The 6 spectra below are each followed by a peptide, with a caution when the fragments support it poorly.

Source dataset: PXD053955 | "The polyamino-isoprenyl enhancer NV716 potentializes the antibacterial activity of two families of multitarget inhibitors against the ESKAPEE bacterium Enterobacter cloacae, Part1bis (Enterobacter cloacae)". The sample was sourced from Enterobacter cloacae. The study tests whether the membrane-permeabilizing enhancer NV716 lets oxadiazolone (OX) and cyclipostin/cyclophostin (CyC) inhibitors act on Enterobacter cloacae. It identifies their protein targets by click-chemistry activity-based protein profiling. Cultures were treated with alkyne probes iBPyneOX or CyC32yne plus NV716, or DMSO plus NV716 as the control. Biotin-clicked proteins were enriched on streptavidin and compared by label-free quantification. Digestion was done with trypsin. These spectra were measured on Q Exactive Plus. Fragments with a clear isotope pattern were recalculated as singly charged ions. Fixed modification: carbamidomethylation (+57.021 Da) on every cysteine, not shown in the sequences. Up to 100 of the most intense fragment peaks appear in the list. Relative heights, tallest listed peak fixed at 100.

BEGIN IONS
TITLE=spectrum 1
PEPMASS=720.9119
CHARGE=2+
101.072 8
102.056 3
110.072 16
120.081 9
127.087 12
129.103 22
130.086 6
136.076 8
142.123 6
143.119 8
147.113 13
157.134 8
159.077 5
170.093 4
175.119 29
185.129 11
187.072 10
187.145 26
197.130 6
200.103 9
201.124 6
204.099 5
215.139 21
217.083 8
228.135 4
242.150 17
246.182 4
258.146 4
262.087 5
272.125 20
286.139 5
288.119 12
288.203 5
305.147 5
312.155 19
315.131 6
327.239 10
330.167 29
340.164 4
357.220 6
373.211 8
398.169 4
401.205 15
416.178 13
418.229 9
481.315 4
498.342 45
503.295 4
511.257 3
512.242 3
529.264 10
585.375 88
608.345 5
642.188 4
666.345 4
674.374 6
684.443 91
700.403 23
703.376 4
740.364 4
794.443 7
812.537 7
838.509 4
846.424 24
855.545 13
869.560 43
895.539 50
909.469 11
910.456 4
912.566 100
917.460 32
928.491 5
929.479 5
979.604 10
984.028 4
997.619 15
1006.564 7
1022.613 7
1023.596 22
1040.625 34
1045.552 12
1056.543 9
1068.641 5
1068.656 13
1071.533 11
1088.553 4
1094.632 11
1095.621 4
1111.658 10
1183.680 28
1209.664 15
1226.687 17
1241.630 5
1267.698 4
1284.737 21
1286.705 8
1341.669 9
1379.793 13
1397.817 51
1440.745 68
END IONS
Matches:
#1 ITDAQGK(+43.01)VSPLLR (prob. 0.90)
Cleavages seen: 10 of 12
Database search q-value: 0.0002
Fragment annotation: 175.119 y1, 288.203 y2, 498.342 y4, 585.375 y5, 684.443 y6, 855.545 y7, 912.566 y8, 1040.625 y9, 1111.658 y10, 1226.687 y11, 215.139 b2, 330.167 b3, 401.205 b4, 529.264 b5, 481.315 y4-NH3, 838.509 y7-NH3, 895.539 y8-NH3, 1022.613 y9-H2O, 1023.596 y9-NH3, 1094.632 y10-NH3, 1209.664 y11-NH3, 197.130 b2-H2O, 312.155 b3-H2O, 511.257 b5-H2O, 512.242 b5-NH3, 740.364 b7-NH3, 187.145 a2, 373.211 a4, 159.077 internal DA-CO, 187.072 internal DA, 200.103 internal AQ, 217.083 internal TD, 288.119 internal TDA, 315.131 internal DAQ, 416.178 internal TDAQ, 101.072 imm. Q

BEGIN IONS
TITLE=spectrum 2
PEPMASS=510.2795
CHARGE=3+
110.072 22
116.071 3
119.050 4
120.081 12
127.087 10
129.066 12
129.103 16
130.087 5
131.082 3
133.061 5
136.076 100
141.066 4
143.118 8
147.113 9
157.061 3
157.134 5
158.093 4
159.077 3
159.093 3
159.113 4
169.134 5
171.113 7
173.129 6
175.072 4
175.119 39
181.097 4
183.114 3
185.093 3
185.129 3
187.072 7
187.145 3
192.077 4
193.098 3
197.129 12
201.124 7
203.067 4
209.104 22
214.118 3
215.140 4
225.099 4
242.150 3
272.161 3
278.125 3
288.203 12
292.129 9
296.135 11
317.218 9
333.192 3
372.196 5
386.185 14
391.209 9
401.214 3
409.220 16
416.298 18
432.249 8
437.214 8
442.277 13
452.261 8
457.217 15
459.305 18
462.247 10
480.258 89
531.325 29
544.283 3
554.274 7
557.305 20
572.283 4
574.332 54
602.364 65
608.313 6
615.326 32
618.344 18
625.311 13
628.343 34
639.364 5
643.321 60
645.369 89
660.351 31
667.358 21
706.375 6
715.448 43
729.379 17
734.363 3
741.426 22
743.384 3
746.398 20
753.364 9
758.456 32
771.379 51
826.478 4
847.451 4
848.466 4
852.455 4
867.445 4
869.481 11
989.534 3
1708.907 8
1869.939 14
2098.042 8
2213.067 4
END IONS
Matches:
#1 AHSLAYQLADK(+43.01)LR (prob. 0.90)
Cleavages seen: 11 of 12
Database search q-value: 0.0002
Fragment annotation: 175.119 y1, 288.203 y2, 459.305 y3, 574.332 y4, 645.369 y5, 758.456 y6, 209.104 b2, 296.135 b3, 409.220 b4, 480.258 b5, 643.321 b6, 771.379 b7, 158.093 y1-NH3, 442.277 y3-NH3, 557.305 y4-NH3, 628.343 y5-NH3, 741.426 y6-NH3, 869.481 y7-NH3, 278.125 b3-H2O, 391.209 b4-H2O, 462.247 b5-H2O, 625.311 b6-H2O, 753.364 b7-H2O, 867.445 b8-NH3, 452.261 a5, 615.326 a6, 743.384 a7, 157.134 internal LA-CO, 159.077 internal AD-CO, 173.129 internal SL-CO, 183.114 internal SL-H2O, 185.129 internal LA, 187.072 internal AD, 201.124 internal SL, 225.099 internal HS, 242.150 internal QL, 272.161 internal SLA, 292.129 internal YQ, 110.072 imm. H, 136.076 imm. Y

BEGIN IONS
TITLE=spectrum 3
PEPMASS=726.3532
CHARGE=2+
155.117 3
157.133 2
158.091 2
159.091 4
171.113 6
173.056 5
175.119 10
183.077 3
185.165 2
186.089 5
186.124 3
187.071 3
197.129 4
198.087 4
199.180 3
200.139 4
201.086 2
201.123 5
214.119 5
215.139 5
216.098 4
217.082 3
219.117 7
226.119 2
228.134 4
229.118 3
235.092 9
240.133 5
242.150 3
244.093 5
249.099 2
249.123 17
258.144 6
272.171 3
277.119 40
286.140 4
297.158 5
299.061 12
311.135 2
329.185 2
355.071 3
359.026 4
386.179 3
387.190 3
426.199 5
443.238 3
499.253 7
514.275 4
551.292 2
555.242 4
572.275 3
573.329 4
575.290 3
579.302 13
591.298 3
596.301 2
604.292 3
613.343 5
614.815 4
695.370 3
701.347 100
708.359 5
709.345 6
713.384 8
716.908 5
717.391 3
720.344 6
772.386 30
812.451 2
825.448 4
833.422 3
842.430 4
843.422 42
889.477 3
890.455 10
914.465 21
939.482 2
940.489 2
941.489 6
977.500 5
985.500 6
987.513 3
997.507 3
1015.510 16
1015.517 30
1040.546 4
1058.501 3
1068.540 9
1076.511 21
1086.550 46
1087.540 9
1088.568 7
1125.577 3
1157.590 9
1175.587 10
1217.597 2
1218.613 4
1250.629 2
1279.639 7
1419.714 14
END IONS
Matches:
#1 FEVGEGIEKVETD (prob. 0.90)
Cleavages seen: 8 of 12
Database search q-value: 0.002
Fragment annotation: 235.092 y2, 591.298 y5, 720.344 y6, 833.422 y7, 890.455 y8, 1076.511 y10, 1175.587 y11, 277.119 b2, 1088.568 b10, 1217.597 b11, 217.082 y2-H2O, 1058.501 y10-H2O, 1157.590 y11-H2O, 249.123 a2

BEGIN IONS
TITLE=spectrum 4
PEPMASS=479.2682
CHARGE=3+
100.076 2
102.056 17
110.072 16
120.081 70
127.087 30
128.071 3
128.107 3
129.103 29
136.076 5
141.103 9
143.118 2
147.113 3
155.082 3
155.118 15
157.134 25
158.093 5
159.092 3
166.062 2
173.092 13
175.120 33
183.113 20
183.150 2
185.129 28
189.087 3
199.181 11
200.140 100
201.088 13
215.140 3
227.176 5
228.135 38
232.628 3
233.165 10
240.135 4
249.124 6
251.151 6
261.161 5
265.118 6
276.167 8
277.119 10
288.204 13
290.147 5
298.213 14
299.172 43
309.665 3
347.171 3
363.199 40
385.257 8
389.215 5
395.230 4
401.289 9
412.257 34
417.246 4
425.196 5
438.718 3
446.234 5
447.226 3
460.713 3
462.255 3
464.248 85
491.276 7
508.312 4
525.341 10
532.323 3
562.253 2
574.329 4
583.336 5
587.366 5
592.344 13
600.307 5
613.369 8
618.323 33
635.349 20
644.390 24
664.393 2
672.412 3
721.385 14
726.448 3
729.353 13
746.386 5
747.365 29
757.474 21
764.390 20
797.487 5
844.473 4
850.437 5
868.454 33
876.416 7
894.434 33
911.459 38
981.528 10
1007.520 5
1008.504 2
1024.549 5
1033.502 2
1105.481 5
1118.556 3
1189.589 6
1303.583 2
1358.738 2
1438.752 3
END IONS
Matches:
#1 NIALIFEK(+43.01)TSTR (prob. 0.90)
Cleavages seen: 10 of 11
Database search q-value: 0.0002
Fragment annotation: 175.120 y1, 276.167 y2, 363.199 y3, 464.248 y4, 232.628 y4(2+), 635.349 y5, 764.390 y6, 911.459 y7, 1024.549 y8, 228.135 b2, 299.172 b3, 412.257 b4, 525.341 b5, 672.412 b6, 158.093 y1-NH3, 446.234 y4-H2O, 618.323 y5-NH3, 309.665 y5-NH3(2+), 746.386 y6-H2O, 747.365 y6-NH3, 894.434 y7-NH3, 1007.520 y8-NH3, 395.230 b4-NH3, 508.312 b5-NH3, 200.140 a2, 157.134 internal IA-CO, 185.129 internal IA, 189.087 internal TS, 199.181 internal LI-CO, 227.176 internal LI, 233.165 internal IF-CO, 249.124 internal FE-CO, 261.161 internal IF, 277.119 internal FE, 298.213 internal IAL, 102.056 imm. E, 120.081 imm. F

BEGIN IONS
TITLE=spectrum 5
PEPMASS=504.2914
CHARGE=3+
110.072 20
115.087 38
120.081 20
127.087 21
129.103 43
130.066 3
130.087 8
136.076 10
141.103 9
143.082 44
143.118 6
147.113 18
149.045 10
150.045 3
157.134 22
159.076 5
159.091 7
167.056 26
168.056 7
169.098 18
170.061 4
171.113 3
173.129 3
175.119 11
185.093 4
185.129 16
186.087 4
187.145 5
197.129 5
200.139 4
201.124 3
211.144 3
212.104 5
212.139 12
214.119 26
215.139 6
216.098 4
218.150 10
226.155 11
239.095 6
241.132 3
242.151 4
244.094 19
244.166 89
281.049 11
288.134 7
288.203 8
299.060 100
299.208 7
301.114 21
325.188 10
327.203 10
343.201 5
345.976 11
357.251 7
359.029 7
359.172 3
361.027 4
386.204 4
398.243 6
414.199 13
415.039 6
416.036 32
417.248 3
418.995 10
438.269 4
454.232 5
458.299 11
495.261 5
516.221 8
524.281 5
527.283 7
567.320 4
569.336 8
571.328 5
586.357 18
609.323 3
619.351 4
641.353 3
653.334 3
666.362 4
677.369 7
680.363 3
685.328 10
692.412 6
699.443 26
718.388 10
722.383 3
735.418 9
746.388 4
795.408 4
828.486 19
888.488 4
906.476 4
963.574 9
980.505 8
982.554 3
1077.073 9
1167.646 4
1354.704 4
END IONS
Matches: no reliable match

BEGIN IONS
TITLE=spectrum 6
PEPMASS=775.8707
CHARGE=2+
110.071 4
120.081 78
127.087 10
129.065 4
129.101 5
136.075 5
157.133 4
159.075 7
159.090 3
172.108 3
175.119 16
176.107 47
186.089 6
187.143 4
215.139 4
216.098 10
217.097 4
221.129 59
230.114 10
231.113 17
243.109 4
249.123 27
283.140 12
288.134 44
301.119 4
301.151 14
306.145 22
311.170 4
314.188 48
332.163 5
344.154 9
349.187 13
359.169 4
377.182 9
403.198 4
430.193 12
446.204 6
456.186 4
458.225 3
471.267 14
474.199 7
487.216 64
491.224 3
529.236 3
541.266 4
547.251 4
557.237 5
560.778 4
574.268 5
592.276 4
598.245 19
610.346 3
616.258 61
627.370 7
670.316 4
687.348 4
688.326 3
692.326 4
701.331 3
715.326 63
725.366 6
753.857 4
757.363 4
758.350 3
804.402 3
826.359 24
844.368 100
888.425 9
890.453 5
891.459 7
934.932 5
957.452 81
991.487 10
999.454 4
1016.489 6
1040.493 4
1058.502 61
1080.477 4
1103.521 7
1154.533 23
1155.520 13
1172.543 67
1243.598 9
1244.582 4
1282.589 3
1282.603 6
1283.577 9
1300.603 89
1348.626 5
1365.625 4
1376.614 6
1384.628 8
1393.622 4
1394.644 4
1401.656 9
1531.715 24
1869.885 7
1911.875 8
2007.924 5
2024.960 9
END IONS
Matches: no reliable match